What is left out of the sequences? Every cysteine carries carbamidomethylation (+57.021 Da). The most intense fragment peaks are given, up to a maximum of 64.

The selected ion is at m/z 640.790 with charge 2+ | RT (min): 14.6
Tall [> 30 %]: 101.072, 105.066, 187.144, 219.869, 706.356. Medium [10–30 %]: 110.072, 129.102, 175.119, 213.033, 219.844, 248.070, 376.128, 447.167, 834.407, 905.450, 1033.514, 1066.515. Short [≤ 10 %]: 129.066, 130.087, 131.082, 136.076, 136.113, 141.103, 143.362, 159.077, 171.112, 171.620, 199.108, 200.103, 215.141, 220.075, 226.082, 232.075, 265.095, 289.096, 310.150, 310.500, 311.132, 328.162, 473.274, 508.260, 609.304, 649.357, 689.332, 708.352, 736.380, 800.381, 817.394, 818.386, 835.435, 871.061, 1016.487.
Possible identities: {"SCQAQPTTM[+15.9949]AR[+14.0157]": "35%", "something else": "65%"}
Fragment matches: 508.260: y4+ | 609.304: y5+ | 706.356: y6+ | 834.407: y7+ | 905.450: y8+ | 1033.514: y9+ | 248.070: b2+ | 376.128: b3+ | 447.167: b4+ | 689.332: y6-NH3+ | 817.394: y7-NH3+ | 1016.487: y9-NH3+ | 220.075: a2+ | 328.162: internal QAQ | 101.072: Q immonium

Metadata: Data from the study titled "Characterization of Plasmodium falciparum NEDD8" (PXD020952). The sample was sourced from Plasmodium falciparum D10. Recorded for this sample: strain: D10; material: asexual erythrocytic stage parasites (saponin-isolated); treatment: anti-HA immunoprecipitation; medium: RPMI1640-albumax in human erythrocytes; time: asynchronous culture; extract: anti-HA immunoprecipitate, in-gel trypsin digest. Proteins were digested with trypsin. How were the spectra acquired? On Q Exactive HF, using HCD.